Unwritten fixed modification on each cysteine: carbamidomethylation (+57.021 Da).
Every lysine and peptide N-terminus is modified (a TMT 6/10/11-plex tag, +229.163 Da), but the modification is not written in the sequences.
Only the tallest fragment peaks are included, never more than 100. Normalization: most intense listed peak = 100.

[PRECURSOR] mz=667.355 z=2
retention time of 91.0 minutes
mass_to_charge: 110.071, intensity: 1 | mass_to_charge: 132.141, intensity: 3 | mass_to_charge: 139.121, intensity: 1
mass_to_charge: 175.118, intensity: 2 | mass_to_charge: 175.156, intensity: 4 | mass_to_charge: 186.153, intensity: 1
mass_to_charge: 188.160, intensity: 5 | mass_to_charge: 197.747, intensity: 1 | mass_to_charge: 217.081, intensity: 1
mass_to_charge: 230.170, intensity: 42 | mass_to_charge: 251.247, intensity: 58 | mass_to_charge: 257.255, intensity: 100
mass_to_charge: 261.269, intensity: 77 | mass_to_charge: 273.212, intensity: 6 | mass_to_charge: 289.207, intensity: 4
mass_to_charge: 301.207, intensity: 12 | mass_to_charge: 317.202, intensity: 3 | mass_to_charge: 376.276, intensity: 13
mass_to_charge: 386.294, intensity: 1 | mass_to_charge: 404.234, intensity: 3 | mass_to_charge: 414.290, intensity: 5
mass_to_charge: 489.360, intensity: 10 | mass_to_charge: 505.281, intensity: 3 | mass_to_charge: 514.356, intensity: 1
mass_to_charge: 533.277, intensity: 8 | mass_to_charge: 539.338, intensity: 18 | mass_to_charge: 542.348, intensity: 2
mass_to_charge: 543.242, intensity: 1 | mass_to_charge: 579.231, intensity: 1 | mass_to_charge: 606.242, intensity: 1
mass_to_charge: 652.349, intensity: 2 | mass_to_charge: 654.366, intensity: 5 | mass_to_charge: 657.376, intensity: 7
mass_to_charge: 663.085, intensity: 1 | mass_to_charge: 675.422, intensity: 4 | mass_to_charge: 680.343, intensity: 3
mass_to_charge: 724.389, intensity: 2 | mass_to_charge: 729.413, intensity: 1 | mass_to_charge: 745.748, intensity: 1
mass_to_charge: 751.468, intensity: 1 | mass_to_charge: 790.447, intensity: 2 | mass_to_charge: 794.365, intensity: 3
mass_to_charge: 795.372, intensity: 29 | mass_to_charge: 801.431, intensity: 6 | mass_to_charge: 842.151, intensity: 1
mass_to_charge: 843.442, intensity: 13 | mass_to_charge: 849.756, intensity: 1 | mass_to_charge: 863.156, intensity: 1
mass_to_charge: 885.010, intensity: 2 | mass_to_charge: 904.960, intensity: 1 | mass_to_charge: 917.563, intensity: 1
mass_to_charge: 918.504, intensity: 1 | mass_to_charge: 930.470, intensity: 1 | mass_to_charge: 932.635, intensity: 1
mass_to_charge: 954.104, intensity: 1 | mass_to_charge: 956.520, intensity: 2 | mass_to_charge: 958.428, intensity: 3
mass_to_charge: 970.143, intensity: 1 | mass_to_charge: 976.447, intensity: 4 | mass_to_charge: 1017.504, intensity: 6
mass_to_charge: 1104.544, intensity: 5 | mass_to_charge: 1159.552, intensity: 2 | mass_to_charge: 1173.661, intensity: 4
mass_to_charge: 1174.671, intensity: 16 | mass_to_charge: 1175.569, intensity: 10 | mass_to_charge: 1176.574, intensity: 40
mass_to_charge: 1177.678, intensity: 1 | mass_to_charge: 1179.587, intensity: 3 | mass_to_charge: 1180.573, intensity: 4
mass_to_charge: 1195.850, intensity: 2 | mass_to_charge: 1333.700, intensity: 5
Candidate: SSEFDYK [very strong]
PTMs: only the fixed ones; Formula: C55[13C]8H94N10[15N]2O19; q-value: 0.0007; Protein: Uncharacterized protein (AM593_06111, A0A3L5TR23)
Fragment annotation:
whole tag 230.170
a1 289.207
b1 317.202
y1 376.276
b2 404.234
a3 505.281
b3 533.277
y2 539.338
a4 652.349
y3 654.366
b4 680.343
b5 795.372
y4 801.431
y5 930.470
b6 958.428
y6 1017.504
p 1333.700

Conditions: Biological source: Mytilus galloprovincialis. Sample conditions: run type: fraction series; material: gills; mixed conditions: control, solvent control (acetone) and TDCPP 10 µg/L at 7 and 28 days; extract: high pH reversed-phase peptide fraction; fraction: fraction 3. The protease here was trypsin. Instrument: LTQ Orbitrap Elite.